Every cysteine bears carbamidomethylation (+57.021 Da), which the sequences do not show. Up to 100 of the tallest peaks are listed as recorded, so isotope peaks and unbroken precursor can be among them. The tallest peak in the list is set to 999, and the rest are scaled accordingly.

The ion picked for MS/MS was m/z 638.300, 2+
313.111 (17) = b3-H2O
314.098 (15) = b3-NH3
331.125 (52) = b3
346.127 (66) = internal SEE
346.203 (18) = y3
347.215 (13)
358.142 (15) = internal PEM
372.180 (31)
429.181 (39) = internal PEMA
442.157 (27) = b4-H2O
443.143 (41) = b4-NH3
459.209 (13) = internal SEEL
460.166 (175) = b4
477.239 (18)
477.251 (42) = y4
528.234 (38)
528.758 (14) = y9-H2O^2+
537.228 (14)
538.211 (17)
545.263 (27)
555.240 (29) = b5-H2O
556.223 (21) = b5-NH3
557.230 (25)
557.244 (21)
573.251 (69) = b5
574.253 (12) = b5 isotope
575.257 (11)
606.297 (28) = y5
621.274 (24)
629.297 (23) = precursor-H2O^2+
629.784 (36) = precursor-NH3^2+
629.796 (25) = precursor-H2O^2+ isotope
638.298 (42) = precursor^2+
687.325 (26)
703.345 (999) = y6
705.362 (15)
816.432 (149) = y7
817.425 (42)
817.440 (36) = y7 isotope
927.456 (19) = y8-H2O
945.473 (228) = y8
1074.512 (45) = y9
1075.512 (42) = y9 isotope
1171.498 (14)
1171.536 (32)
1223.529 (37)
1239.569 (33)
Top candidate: NSEELPEMAQK
Match probability: 0.99
Runners-up: none
Modified residues: none; Monoisotopic mass: 1274.5813 Da; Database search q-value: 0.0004; Protein: Virion protein (A0A6M4B745); Location: 365-375; Peptide ends: one end was not made by the enzyme

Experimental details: Digestion: trypsin. Spectrometer: timsTOF HT.